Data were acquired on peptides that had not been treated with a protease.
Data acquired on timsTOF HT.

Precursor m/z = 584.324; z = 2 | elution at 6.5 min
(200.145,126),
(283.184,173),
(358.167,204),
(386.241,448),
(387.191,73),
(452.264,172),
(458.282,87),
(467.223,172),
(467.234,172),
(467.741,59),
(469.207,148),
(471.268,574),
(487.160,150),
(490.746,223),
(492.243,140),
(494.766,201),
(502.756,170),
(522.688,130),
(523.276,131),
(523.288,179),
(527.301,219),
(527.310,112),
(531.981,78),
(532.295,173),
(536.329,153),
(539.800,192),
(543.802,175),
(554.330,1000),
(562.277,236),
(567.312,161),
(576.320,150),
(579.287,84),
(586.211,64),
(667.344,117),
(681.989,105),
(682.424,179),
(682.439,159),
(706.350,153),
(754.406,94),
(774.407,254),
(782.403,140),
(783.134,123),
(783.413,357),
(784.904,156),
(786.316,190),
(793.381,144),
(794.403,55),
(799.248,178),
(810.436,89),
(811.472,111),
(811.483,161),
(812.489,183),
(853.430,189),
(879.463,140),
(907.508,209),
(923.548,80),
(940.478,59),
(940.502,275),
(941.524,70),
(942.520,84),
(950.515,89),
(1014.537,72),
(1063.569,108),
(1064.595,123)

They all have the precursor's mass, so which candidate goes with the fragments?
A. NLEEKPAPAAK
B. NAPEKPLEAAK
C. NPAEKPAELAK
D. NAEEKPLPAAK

The answer is A.

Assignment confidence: very high
Matched peaks:
386.241 y4
467.234 b9-NH3^2+
502.756 b10-NH3^2+
527.301 y10^2+
554.330 y6
682.424 y7
754.406 a7
782.403 b7
811.472 y8
879.463 b8
940.502 y9